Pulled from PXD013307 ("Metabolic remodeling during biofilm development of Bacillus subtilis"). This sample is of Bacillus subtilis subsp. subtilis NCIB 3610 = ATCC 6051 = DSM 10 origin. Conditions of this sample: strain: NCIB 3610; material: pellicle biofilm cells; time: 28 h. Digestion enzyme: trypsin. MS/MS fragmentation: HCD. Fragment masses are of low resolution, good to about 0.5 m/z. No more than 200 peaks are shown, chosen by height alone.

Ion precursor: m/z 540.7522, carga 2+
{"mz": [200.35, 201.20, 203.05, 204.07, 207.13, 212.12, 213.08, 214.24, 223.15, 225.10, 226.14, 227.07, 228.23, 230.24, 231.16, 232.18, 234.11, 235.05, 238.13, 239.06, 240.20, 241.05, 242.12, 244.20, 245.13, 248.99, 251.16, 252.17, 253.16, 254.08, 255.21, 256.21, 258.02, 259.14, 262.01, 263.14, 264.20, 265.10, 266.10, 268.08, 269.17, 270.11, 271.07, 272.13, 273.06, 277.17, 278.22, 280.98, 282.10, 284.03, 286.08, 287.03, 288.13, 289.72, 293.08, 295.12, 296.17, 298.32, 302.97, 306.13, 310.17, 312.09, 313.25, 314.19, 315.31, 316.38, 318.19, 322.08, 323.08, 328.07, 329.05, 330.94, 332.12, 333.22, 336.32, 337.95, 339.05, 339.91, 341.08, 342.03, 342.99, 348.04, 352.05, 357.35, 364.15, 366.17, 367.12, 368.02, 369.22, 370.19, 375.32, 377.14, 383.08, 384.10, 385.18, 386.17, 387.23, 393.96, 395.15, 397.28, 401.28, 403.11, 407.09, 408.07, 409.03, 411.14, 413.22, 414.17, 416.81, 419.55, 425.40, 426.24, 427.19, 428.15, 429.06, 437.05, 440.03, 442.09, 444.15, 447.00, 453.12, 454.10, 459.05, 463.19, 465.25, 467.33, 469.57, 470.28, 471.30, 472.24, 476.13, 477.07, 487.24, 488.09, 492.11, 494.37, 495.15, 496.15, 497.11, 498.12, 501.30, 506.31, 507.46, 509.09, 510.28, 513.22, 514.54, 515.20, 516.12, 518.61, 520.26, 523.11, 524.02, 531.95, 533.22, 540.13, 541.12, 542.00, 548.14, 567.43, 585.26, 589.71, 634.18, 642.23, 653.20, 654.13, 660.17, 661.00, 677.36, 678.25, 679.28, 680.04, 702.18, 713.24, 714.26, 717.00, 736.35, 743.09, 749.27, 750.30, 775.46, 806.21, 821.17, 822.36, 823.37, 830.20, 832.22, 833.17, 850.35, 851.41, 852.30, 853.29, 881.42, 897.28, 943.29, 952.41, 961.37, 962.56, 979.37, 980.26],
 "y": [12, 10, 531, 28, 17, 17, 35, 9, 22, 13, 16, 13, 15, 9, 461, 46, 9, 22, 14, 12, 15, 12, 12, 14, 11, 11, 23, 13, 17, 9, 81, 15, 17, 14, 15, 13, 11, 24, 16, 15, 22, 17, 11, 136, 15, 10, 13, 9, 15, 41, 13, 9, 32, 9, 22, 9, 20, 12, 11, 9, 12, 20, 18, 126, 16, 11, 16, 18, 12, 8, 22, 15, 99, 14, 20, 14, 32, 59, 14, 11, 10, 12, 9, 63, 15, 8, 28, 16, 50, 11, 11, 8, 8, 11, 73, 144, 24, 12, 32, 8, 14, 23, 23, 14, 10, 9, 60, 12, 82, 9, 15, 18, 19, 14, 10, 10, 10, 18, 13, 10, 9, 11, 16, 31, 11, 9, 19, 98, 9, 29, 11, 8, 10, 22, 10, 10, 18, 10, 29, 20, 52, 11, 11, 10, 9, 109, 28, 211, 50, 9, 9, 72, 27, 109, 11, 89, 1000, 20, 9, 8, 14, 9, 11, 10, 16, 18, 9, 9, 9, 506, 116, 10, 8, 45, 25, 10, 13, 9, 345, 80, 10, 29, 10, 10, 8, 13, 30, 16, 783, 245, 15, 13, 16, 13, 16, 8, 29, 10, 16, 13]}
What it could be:
  TETAYENPR (confidence 99%)
Mods: none
Mass error: +1.4 ppm
Protein match: GTP cyclohydrolase FolE2 (folE2, P94398)
Protein positions: 246-254
Species: Bacillus subtilis
Precursor neutral mass: 1079.490 Da
Peptide ends: one end was not made by the enzyme
Peak assignments:
203.05 a2
213.08 b2-H2O
231.16 b2
272.13 y2
314.19 b3-H2O
332.12 b3
385.18 b4-H2O
386.17 y3
387.23 y3 iso1
403.11 b4
416.81 y7-H2O++
515.20 y4
516.12 y4 iso1
531.95 p-H2O++
678.25 y5
679.28 y5 iso1
749.27 y6
750.30 y6 iso1
850.35 y7
851.41 y7 iso1
961.37 y8-H2O
962.56 y8-H2O iso1